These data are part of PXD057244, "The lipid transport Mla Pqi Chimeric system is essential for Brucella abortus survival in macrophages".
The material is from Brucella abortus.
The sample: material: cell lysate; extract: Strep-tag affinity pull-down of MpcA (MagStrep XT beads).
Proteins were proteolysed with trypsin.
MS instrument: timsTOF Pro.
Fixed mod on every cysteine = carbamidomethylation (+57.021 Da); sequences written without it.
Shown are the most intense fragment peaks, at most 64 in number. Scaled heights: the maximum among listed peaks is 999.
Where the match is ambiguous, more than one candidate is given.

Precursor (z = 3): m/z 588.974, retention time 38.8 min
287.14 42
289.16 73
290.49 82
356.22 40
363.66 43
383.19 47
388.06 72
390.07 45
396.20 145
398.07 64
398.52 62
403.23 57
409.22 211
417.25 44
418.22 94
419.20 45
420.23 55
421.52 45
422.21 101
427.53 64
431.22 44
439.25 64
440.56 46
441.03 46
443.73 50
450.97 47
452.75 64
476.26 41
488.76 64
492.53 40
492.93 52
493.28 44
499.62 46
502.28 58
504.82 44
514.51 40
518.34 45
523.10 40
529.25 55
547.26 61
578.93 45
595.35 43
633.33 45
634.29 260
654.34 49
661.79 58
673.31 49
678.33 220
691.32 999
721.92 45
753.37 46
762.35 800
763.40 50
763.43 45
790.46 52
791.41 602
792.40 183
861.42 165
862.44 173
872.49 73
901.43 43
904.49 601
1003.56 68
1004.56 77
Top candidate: GTLHPGDILVAGSEWGR
Probability correct: 0.99
Theoretical neutral mass: 1763.8955 Da
Explained intensity: 67%
Backbone bonds with an ion: 9 of 16
Source protein: Translation initiation factor IF-2 (infB, Q57AA0)
Protein positions: 657-673
Species: Brucella abortus
Stretches of unproven order: G1-H4, P5-D7, W15-R17
Marked peaks:
287.14 42 n/a
289.16 73 n/a
290.49 82 n/a
356.22 40 n/a
363.66 43 n/a
383.19 47 int(PGDI)
388.06 72 n/a
390.07 45 n/a
396.20 145 b(8)(2+)
398.07 64 n/a
398.52 62 n/a
403.23 57 n/a
409.22 211 b(4)
417.25 44 n/a
418.22 94 y(3)
419.20 45 n/a
420.23 55 n/a
421.52 45 n/a
422.21 101 y(8)-H2O(2+)
427.53 64 n/a
431.22 44 y(8)(2+)
439.25 64 n/a
440.56 46 n/a
441.03 46 n/a
443.73 50 n/a
450.97 47 n/a
452.75 64 b(9)(2+)
476.26 41 n/a
488.76 64 n/a
492.53 40 n/a
492.93 52 n/a
493.28 44 b(10)-H2O(2+)
499.62 46 n/a
502.28 58 b(10)(2+)
504.82 44 n/a
514.51 40 n/a
518.34 45 n/a
523.10 40 n/a
529.25 55 y(4)-H2O
547.26 61 y(4)
578.93 45 n/a
595.35 43 int(PGDILV)
633.33 45 n/a
634.29 260 y(5)
654.34 49 n/a
661.79 58 n/a
673.31 49 y(6)-H2O
678.33 220 b(7)
691.32 999 y(6)
721.92 45 n/a
753.37 46 n/a
762.35 800 y(7)
763.40 50 n/a
763.43 45 n/a
790.46 52 n/a
791.41 602 b(8)
792.40 183 n/a
861.42 165 y(8)
862.44 173 n/a
872.49 73 n/a
901.43 43 n/a
904.49 601 b(9)
1003.56 68 b(10)
1004.56 77 b(10) iso1